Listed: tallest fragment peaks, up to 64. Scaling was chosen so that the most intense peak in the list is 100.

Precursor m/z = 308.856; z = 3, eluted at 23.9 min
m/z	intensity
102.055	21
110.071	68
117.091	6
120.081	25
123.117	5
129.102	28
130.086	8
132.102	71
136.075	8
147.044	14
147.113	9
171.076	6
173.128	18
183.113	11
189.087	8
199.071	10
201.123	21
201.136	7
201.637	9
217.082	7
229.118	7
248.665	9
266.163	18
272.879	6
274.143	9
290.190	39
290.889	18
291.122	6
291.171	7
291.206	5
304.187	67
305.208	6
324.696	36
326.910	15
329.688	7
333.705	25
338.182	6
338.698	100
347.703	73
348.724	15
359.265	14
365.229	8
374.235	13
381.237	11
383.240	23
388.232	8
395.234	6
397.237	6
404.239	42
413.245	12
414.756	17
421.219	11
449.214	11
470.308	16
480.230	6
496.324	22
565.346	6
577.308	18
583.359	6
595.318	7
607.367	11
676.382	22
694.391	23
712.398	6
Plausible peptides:
1. VESLHKVL: secure, 99%
Molecular formula: C42H73N11O12
Intensity explained: 52%
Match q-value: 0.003
Source protein: Nucleoporin p54 (NUP54, Q7Z3B4)
Protein positions: 210-217
Neutral mass: 923.546 Da
Order not shown by the fragments: none
Peak annotations:
ion	m/z
imm E	102.06
imm H	110.07
y1	132.10
internal ES-CO	189.09
internal ES-H2O	199.07
a2	201.12
internal ES	217.08
b2	229.12
y4 2+	248.67
internal HK	266.16
y5 2+	305.21
internal SLH	338.18
b6-H2O 2+	338.70
b6 2+	347.70
y6 2+	348.72
y3	359.27
internal HKV	365.23
b7-H2O 2+	388.23
b7 2+	397.24
y7-H2O 2+	404.24
y7 2+	413.25
y4	496.32
b6-H2O	676.38
b6	694.39

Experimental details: The sample was prepared from Homo sapiens. Sample conditions: strain: LP-1; material: cell line MHC class I immunopeptides; extract: sequential acetonitrile elution (mix). Enzyme field: none; sample not digested. Instrument = Q Exactive; fragmentation = HCD.